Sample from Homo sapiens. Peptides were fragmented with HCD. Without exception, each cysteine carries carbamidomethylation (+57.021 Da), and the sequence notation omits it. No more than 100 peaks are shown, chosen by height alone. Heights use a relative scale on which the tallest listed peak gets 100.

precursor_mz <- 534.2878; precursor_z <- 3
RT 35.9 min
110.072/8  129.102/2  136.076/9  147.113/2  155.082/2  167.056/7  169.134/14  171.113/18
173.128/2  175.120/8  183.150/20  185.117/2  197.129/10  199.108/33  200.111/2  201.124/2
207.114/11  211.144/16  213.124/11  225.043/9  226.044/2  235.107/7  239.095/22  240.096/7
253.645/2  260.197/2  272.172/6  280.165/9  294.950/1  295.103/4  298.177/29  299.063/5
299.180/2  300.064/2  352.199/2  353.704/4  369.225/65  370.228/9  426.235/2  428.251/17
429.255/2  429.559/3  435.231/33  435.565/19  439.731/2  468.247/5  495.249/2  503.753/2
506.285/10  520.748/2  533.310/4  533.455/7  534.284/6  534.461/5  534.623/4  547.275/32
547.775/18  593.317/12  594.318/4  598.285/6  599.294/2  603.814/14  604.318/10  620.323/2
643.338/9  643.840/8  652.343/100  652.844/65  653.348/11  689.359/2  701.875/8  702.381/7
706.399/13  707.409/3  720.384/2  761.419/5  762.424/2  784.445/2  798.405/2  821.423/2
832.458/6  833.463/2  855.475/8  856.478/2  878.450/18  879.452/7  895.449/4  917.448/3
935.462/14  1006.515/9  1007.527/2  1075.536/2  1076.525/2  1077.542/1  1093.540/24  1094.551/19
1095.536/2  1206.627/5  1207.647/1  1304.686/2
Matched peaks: 175.120 is y1 +R, 272.172 is y2 +P, 369.225 is y3 +P, 185.117 is y3++, 506.285 is y4 +H, 253.645 is y4++, 593.317 is y5 +S, 706.399 is y6 +L, 353.704 is y6++, 821.423 is y7 +D, 878.450 is y8 +G, 439.731 is y8++, 1006.515 is y9 +Q, 503.753 is y9++, 1093.540 is y10 +S, 547.275 is y10++, 1206.627 is y11 +L, 603.814 is y11++, 652.343 is y12++ +P, 435.231 is y12+++, 701.875 is y13++ +V, 199.108 is b2 +TP, 298.177 is b3 +V, 895.449 is b9, 352.199 is y3-NH3, 495.249 is y9-NH3++, 1075.536 is y10-H2O, 1076.525 is y10-NH3, 643.338 is y12-H2O++, 280.165 is b3-H2O, 171.113 is a2, 534.284 is p+++, 169.134 is int. PV-CO, 173.128 is int. LS-CO, 183.150 is int. PL-CO, 197.129 is int. PV, 201.124 is int. LS, 211.144 is int. PL, 426.235 is int. PLSQ, 598.285 is int. PLSQGD, 110.072 is immonium H, 200.111 is b2 isotope, 299.180 is b3 isotope, 370.228 is y3 isotope, 435.565 is y12+++ isotope, 534.623 is p+++ isotope, 547.775 is y10++ isotope, 594.318 is y5 isotope, 604.318 is y11++ isotope, 643.840 is y12-H2O++ isotope, 652.844 is y12++ isotope, 653.348 is y12++ 2nd isotope, 702.381 is y13++ isotope, 707.409 is y6 isotope, 879.452 is y8 isotope, 1007.527 is y9 isotope, 1094.551 is y10 isotope
Candidate peptides:
1. TPVPLSQGDLSHPPR - 99%
Mods: none
Precursor error: +2.9 ppm
Intensity explained: 78%
Protein: PHD finger protein 23 (PHF23, Q9BUL5)
Protein positions: 165-179